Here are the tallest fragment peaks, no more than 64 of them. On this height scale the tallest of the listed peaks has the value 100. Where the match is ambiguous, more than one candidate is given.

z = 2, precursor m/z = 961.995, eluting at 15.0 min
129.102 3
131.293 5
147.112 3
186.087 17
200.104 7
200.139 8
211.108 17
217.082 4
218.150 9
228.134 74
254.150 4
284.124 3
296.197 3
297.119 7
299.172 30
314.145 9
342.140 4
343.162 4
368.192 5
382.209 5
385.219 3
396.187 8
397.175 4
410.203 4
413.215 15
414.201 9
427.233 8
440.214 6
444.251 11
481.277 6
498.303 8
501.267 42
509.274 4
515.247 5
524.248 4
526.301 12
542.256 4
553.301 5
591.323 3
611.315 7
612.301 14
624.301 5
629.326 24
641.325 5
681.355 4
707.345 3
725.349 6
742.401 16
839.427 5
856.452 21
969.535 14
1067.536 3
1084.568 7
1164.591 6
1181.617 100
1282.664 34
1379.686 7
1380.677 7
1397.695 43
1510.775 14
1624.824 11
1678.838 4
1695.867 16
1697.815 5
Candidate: VQANLDTPDINIQGPEAK
Confidence: 99%
Other contenders: n/a
Modifications: none | Formula: C82H135N23O30 | Explained intensity: 87% | Bond coverage: 13 of 17 | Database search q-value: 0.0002
Annotated peaks: 129.102 y1-H2O, 147.112 y1, 186.087 internal-AN, 200.104 internal-QA, 200.139 a2, 211.108 b2-NH3, 217.082 internal-DT, 218.150 y2, 228.134 b2, 284.124 internal-GPE, 299.172 b3, 314.145 internal-QAN, 343.162 internal-NLD, 385.219 a4, 396.187 b4-NH3, 413.215 b4, 414.201 internal-ANLD, 427.233 internal-QANL, 440.214 internal-PDIN, 498.303 a5, 501.267 y5, 509.274 b5-NH3, 526.301 b5, 553.301 internal-PDINI, 611.315 y6-H2O, 612.301 y6-NH3, 624.301 b6-NH3, 629.326 y6, 641.325 b6, 681.355 internal-PDINIQ, 725.349 b7-NH3, 839.427 b8, 856.452 y8, 969.535 y9, 1067.536 b10, 1084.568 y10, 1164.591 y11-NH3, 1181.617 y11, 1282.664 y12, 1379.686 y13-H2O, 1380.677 y13-H2O M+1, 1397.695 y13, 1510.775 y14, 1624.824 y15, 1678.838 y16-NH3, 1695.867 y16

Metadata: Sample details: strain: H9c2. The proteins underwent trypsin digestion. Fragmentation: HCD.